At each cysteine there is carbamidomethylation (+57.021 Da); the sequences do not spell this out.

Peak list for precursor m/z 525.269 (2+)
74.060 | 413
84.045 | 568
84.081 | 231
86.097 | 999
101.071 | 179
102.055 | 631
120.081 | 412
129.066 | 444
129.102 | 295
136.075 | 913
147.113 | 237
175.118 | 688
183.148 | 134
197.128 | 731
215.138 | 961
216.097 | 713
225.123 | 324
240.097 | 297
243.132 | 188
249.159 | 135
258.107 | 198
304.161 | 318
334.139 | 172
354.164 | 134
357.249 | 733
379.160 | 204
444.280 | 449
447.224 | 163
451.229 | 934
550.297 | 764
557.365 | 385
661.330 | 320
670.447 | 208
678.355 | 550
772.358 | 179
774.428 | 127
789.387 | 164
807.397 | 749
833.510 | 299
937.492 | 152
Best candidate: ELEQVFER
Estimated confidence: confident, 99%
Alternative assignments: n/a
Mods: none
Chemical formula: C46H72N12O16
Cleavages seen: 6 of 7
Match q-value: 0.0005
Protein: MICOS complex subunit MIC60 (MEDL_49631, A0A8S3TUH2)
Protein positions: 459-466
Stretches of unproven order: E1-L2
Peaks accounted for: [(175.118, "y1"), (304.161, "y2"), (451.229, "y3"), (550.297, "y4"), (678.355, "y5"), (807.397, "y6"), (243.132, "b2"), (661.330, "y5-NH3"), (789.387, "y6-H2O"), (225.123, "b2-H2O"), (354.164, "b3-H2O"), (102.055, "a1"), (215.138, "a2"), (240.097, "int(EQ-H2O)"), (258.107, "int(EQ)"), (84.045, "immonium E-H2O"), (86.097, "immonium L/I"), (101.071, "immonium Q"), (120.081, "immonium F")]
Another precursor seems to contribute: TNYIISPLK, 2+, precursor 524.81. Ions: y1 147.113, b2 216.097, y3 357.249, b3 379.160, y4 444.280, y5 557.365, y6 670.447, y7 833.510

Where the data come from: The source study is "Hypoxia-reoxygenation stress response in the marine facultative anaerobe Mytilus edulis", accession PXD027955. The sample derives from Mytilus edulis. Experimental condition: material: digestive gland mitochondria; extract: phosphoprotein enrichment; treatment: hypoxia-reoxygenation (10 min anoxia, 15 min reoxygenation). The protein sample was treated with trypsin for digestion. Instrument: Q Exactive.